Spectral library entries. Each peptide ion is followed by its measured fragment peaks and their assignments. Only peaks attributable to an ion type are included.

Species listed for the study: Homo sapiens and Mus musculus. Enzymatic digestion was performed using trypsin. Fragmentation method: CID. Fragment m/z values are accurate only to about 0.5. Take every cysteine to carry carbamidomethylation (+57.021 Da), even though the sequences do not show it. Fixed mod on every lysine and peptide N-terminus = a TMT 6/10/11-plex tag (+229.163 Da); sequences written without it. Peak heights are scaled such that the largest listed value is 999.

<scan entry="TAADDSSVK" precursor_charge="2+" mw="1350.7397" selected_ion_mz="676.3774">
<productMz>331.17 376.23 384.20 402.19 473.24 475.54 562.23 588.10 589.13 631.32 649.41 667.39 703.34 764.32 765.18 790.44 859.46 877.19 879.43 950.35 951.53 958.38 976.42 1021.35 1022.38</productMz>
<rel>82 233 38 85 127 81 32 583 80 54 999 713 767 427 110 49 37 47 209 117 41 51 90 175 46</rel>
<label>"b1" "y1" "b2-H2O" "b2" "b3" "y2 or y7++" "y3" "b4" "b4 iso1" "y4-H2O" "y4" "p-H2O++" "b5" "y5" "y5 iso1" "b6" "b7-H2O" "b7" "y6" "y7" "y7 iso1" "b8-H2O" "b8" "y8" "y8 iso1"</label>
</scan>
Confidence: 99%